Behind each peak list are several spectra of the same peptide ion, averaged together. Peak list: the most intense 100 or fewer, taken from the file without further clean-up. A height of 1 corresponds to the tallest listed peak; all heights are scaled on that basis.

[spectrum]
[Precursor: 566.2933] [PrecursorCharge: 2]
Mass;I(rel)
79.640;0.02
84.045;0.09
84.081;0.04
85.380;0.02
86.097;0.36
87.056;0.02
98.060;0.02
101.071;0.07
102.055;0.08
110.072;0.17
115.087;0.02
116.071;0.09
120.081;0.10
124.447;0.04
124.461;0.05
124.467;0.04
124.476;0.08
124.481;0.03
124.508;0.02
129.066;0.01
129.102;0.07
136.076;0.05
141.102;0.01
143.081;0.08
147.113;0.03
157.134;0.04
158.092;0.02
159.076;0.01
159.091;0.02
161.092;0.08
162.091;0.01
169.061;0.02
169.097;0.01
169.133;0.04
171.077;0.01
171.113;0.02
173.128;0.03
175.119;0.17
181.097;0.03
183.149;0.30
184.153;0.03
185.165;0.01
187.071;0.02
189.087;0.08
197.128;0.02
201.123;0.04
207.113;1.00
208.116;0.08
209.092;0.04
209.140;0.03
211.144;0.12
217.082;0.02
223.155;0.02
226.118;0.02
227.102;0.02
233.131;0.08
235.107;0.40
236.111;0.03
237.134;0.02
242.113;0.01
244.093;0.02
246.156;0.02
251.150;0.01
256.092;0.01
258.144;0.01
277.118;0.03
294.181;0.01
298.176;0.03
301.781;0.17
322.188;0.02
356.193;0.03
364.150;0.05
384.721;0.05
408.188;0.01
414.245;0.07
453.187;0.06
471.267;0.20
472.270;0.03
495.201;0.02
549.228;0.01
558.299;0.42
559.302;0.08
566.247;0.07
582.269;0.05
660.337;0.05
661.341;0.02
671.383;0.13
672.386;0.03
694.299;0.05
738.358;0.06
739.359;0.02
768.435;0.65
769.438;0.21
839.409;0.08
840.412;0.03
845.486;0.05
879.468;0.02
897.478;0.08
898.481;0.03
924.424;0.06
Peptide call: SFEPLSGPAAR 99%
Modifications: none
Explained intensity: 69%
Bond coverage: 8 of 10
Residues the ladder does not order: S1-F2, P8-A9
Labelled peaks: immonium E-H2O = 84.045, immonium L/I = 86.097, immonium E = 102.055, internal AA-CO = 115.087, immonium F = 120.081, internal PA-CO = 141.102, internal AA = 143.081, y1-NH3 = 158.092, internal PA = 169.097, internal LS-CO = 173.128, y1 = 175.119, internal PL-CO = 183.149, internal PL-CO isotope = 184.153, internal LS = 201.123, a2 = 207.113, a2 isotope = 208.116, internal EP-H2O = 209.092, internal PL = 211.144, internal GPA = 226.118, internal EP = 227.102, b2 = 235.107, b2 isotope = 236.111, internal SGP = 242.113, y2 = 246.156, internal LSG = 258.144, internal FE = 277.118, internal PLS = 298.176, b3 = 364.150, y8^2+ = 384.721, y4 = 414.245, y5 = 471.267, y5 isotope = 472.270, y6 = 558.299, y6 isotope = 559.302, y7 = 671.383, y7 isotope = 672.386, y8 = 768.435, y8 isotope = 769.438, y9-H2O = 879.468, y9 = 897.478, y9 isotope = 898.481

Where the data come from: organism=Escherichia coli. Fragmentation was carried out by HCD.